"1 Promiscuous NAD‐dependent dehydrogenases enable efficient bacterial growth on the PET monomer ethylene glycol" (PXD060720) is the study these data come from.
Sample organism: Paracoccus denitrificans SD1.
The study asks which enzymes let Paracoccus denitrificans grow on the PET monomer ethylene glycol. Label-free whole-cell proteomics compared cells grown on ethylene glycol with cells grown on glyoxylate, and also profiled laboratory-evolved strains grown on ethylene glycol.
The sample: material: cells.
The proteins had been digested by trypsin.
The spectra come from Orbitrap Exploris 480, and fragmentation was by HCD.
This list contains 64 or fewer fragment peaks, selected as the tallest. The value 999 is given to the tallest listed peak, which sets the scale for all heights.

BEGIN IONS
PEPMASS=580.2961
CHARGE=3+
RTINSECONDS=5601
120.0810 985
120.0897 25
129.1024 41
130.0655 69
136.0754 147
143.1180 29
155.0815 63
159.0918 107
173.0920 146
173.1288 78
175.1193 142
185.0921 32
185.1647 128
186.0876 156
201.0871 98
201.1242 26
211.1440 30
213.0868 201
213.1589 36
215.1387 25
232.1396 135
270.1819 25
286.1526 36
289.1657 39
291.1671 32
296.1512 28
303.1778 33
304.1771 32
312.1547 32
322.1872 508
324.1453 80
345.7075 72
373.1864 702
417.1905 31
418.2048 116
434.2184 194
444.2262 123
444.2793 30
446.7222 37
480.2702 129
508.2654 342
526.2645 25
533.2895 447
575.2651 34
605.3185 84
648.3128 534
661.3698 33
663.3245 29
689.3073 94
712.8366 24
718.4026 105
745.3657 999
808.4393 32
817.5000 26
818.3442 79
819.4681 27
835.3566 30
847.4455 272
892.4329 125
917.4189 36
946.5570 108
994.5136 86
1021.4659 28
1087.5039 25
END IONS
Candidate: ALHWPLEFPDVMQR (99%)
Modifications: none
Chemical formula: C81H119N21O20S
Calculated mass: 1737.8661 Da
Error: +0.2 ppm
Intensity explained: 74%
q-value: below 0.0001
From protein: site-specific DNA-methyltransferase (adenine-specific) (Pden_1525, A1B281)
Residues: 732-745
Measured neutral mass: 1737.866 Da
Residues the ladder does not order: A1-H3
Annotation:
175.1193	y1
303.1778	y2
434.2184	y3
533.2895	y4
648.3128	y5
745.3657	y6
373.1864	y6++
892.4329	y7
446.7222	y7++
322.1872	b3
508.2654	b4
605.3185	b5
718.4026	b6
847.4455	b7
994.5136	b8
286.1526	y2-NH3
417.1905	y3-NH3
304.1771	b3-H2O
480.2702	a4
185.0921	int PD-CO
211.1440	int PL
213.0868	int PD
296.1512	int HW-CO
312.1547	int PDV
324.1453	int HW
526.2645	int WPLE
120.0810	imm F
159.0918	imm W